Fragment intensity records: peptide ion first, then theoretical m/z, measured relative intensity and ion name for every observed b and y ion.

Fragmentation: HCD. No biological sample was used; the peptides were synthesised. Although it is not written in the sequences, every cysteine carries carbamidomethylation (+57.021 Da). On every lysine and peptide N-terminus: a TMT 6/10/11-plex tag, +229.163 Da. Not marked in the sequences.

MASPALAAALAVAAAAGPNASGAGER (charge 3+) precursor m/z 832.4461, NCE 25
1369.682 (rel. 24) <y16>,
1298.645 (rel. 85) <y15>,
1199.576 (rel. 146) <y14>,
1197.686 (rel. 37) <b11>,
1128.539 (rel. 219) <y13>,
1126.649 (rel. 37) <b10>,
1057.502 (rel. 268) <y12>,
1013.565 (rel. 49) <b9>,
986.465 (rel. 414) <y11>,
942.528 (rel. 24) <b8>,
940.503 (rel. 12) <y22++>,
915.428 (rel. 999) <y10>,
871.491 (rel. 24) <b7>,
858.406 (rel. 475) <y9>,
800.454 (rel. 24) <b6>,
687.370 (rel. 12) <b5>,
647.311 (rel. 12) <y7>,
576.274 (rel. 37) <y6>,
489.242 (rel. 24) <y5>,
361.183 (rel. 37) <y3>,
175.119 (rel. 24) <y1>

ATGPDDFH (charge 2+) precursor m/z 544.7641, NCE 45
786.383 (rel. 380) <b6>,
687.273 (rel. 10) <y6>,
671.356 (rel. 200) <b5>,
630.252 (rel. 20) <y5>,
459.276 (rel. 240) <b3>,
418.172 (rel. 10) <y3>,
402.255 (rel. 160) <b2>,
303.145 (rel. 100) <y2>,
301.207 (rel. 230) <b1>,
156.077 (rel. 999) <y1>

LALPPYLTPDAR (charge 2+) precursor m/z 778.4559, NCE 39
1310.756 (rel. 10) <b10>,
1213.658 (rel. 110) <y11>,
1142.620 (rel. 60) <y10>,
1098.676 (rel. 20) <b8>,
1029.536 (rel. 460) <y9>,
997.628 (rel. 20) <b7>,
932.484 (rel. 90) <y8>,
884.544 (rel. 50) <b6>,
835.431 (rel. 20) <y7>,
672.367 (rel. 30) <y6>,
624.428 (rel. 30) <b4>,
559.283 (rel. 30) <y5>,
527.375 (rel. 679) <b3>,
515.272 (rel. 40) <y9++>,
458.236 (rel. 80) <y4>,
414.291 (rel. 999) <b2>,
343.254 (rel. 410) <b1>,
246.156 (rel. 909) <y2>,
175.119 (rel. 130) <y1>

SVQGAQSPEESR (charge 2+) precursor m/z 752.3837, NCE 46
1088.497 (rel. 60) <y10>,
960.438 (rel. 130) <y9>,
903.417 (rel. 50) <y8>,
887.478 (rel. 70) <b7>,
800.446 (rel. 250) <b6>,
704.321 (rel. 110) <y6>,
672.388 (rel. 450) <b5>,
617.289 (rel. 260) <y5>,
601.351 (rel. 529) <b4>,
544.329 (rel. 370) <b3>,
416.271 (rel. 370) <b2>,
391.194 (rel. 220) <y3>,
317.202 (rel. 999) <b1>,
262.151 (rel. 879) <y2>,
175.119 (rel. 579) <y1>

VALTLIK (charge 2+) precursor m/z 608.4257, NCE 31
887.613 (rel. 999) <y6>,
840.576 (rel. 350) <b6>,
816.576 (rel. 390) <y5>,
727.492 (rel. 420) <b5>,
703.492 (rel. 689) <y4>,
614.407 (rel. 420) <b4>,
602.444 (rel. 380) <y3>,
513.360 (rel. 509) <b3>,
489.360 (rel. 420) <y2>,
400.276 (rel. 569) <b2>,
376.276 (rel. 659) <y1>,
329.239 (rel. 809) <b1>

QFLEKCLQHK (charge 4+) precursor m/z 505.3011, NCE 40
830.984 (rel. 50) <y9++>,
753.431 (rel. 250) <b8++>,
747.424 (rel. 70) <b4>,
700.908 (rel. 50) <y7++>,
689.402 (rel. 290) <b7++>,
641.393 (rel. 160) <y3>,
636.387 (rel. 60) <y6++>,
632.860 (rel. 749) <b6++>,
618.381 (rel. 270) <b3>,
554.325 (rel. 80) <y9+++>,
552.845 (rel. 939) <b5++>,
513.335 (rel. 999) <y2>,
376.276 (rel. 989) <y1>,
358.229 (rel. 360) <b1>,
257.171 (rel. 440) <y2++>,
120.081 (rel. 140) <immonium F>